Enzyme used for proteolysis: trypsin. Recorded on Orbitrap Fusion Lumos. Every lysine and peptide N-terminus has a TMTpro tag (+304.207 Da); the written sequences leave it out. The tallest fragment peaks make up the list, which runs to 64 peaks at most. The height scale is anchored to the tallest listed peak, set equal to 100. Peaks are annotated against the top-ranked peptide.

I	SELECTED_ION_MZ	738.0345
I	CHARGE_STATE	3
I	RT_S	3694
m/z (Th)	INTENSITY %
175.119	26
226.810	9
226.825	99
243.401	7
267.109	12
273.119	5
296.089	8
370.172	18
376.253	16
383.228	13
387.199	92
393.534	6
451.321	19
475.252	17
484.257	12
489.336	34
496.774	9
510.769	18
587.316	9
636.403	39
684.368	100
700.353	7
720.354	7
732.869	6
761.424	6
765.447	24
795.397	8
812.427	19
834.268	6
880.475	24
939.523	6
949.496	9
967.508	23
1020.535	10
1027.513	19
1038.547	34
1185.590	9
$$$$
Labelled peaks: {"y1": 175.119, "y2-NH3": 273.119, "y3-NH3": 370.172, "b1": 376.253, "y3": 387.199, "b2": 489.336, "y5": 587.316, "b3": 636.403, "y6": 684.368, "b4": 765.447, "y7-NH3": 795.397, "y7": 812.427, "b5": 880.475, "b6-H2O": 949.496, "b6": 967.508, "b7-H2O": 1020.535, "y9": 1027.513, "b7": 1038.547, "b8": 1185.590}
Best candidate: ALFEDSAM[Oxidation]SQQPTVPDR (99%)
Mods: oxidation on M8
Monoisotopic mass: 2211.0802 Da
Mass error: +0.6 ppm